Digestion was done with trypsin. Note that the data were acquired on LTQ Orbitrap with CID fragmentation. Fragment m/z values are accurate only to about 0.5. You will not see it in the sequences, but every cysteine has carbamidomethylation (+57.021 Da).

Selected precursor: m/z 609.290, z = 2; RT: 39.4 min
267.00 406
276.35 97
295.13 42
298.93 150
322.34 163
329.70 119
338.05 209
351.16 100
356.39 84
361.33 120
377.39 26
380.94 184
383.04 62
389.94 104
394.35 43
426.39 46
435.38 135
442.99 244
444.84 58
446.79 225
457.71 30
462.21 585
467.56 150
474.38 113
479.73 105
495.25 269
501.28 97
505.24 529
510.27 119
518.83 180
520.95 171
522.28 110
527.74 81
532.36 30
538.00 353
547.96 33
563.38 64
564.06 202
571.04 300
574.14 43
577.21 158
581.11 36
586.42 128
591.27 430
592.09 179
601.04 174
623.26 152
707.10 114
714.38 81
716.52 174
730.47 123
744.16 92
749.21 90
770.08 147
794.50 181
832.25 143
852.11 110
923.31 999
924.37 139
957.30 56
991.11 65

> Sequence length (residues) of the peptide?
A total of 9 residues.

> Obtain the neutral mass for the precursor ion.
Subtract 1.00728 from the m/z and multiply the result by 2: 1216.565 Da.

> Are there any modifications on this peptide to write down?
Yes, the peptide is modified: oxidation on M4.

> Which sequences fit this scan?
  FFEM(+15.99)DPLFR (98%)

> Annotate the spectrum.
  322.34 y2
  435.38 y3
  532.36 y4
  794.50 y6
  923.31 y7
  462.21 y7 2+
  295.13 b2
  571.04 b4
  267.00 a2 or y4 2+
  924.37 y7 M+1

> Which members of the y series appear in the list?
y2, y3, y4, y6 and y7.

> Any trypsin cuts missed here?
Missed sites: 0.

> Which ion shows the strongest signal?
m/z 923.31 is identified as y7, representing the last 7 residues (EMDPLFR), charge 1+.

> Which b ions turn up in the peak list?
b2 and b4.